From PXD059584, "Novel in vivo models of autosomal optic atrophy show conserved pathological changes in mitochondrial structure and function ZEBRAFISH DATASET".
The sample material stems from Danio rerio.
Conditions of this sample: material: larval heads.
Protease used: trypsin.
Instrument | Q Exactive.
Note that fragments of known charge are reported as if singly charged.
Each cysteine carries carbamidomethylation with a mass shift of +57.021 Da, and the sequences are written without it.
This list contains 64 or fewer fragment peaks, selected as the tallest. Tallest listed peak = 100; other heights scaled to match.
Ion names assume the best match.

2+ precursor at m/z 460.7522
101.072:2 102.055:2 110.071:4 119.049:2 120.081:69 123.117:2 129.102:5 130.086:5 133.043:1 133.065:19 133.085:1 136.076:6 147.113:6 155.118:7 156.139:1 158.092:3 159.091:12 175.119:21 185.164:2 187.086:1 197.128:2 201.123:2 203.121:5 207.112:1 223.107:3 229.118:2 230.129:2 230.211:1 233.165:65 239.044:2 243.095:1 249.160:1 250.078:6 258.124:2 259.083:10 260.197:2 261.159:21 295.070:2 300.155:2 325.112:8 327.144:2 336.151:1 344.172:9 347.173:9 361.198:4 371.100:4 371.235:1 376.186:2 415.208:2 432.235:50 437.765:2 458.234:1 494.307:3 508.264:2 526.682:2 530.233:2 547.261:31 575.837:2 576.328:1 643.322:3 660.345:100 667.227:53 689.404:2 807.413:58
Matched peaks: 120.08 F immonium; 158.09 y1-NH3; 159.09 W immonium; 175.12 y1; 201.12 internal-LD-CO; 229.12 internal-LD; 230.13 internal-AW-CO; 233.17 a2; 258.12 internal-AW; 261.16 b2; 300.16 internal-LDA; 344.17 y2-NH3; 361.20 y2; 376.19 internal-FLD; 415.21 y3-NH3; 432.24 y3; 530.23 y4-NH3; 547.26 y4; 643.32 y5-NH3; 660.35 y5; 807.41 y6
Shortlist:
  IFLDAWR (high)
Mods: none; Formula: C45H65N11O10; Intensity explained: 70%; Cleavages seen: 6 of 6; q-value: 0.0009; Protein: CD248 molecule, endosialin a (cd248a, A0A0R4IKQ6); Position in protein: 46-52; Observed mass: 919.490 Da; Order not fixed by the main ion series: none